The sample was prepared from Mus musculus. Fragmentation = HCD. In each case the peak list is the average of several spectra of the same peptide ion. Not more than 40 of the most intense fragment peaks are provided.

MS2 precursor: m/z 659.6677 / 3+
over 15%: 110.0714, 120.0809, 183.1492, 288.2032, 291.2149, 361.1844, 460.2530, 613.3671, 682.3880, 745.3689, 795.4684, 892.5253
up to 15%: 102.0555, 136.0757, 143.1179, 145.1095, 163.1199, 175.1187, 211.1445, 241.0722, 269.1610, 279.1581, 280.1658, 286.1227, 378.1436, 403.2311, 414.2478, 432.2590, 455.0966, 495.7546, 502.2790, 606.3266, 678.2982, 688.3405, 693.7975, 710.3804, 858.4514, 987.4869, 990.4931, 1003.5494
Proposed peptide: [iTRAQ4plex]-SEVPMGLEPIS[Phospho]PLDLR [very high]
Molecular formula: C81[13C]3H142N20[15N]O29PS; Theoretical neutral mass: 1975.9812 Da; Explained intensity: 76%; Residues whose order the peaks leave open: S1-E2, P4-M5, P9-S11, P12-L13
Identified fragments:
175.1187	y1 +R
288.2032	y2 +L
403.2311	y3 +D
613.3671	y5 +PL
990.4931	y8 +PIS[Phospho]
495.7546	y8++
361.1844	b2 +[iTRAQ4plex]-SE
460.2530	b3 +V
688.3405	b5 +PM
745.3689	b6 +G
858.4514	b7 +L
987.4869	b8 +E
682.3880	y6-H3PO4
795.4684	y7-H3PO4
892.5253	y8-H3PO4
710.3804	y13-H3PO4++
432.2590	a3
183.1492	int PI-CO
211.1445	int PI
286.1227	int PMG
378.1436	int PIS[Phospho]
102.0555	imm. E
145.1095	whole tag